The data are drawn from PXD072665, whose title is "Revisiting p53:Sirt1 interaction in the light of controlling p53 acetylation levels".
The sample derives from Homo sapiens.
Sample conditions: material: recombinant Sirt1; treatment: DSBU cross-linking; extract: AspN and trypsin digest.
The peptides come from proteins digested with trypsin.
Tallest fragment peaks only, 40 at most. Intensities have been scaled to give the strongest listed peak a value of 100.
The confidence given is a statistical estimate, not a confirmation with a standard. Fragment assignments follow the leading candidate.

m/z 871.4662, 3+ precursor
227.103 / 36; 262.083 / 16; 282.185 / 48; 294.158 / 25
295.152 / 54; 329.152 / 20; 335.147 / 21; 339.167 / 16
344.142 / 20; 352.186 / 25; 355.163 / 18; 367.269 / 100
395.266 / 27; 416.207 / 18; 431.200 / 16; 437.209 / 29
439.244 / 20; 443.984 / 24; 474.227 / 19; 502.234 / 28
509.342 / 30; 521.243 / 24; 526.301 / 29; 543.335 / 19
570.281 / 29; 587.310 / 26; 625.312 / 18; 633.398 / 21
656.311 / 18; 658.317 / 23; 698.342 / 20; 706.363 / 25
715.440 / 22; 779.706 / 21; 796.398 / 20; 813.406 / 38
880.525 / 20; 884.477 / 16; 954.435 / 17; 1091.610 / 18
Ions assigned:
282.19 b3
294.16 y4^2+
295.15 y2-NH3
355.16 int. PEQ
395.27 b4
502.23 int. PEQF
526.30 b5
570.28 y4-NH3
587.31 y4
698.34 y5-H2O
813.41 y6
Peptide candidates: {"PLAIMKPEIVFFGENLPEQFHR": 0.60}
Observed mass: 2611.377 Da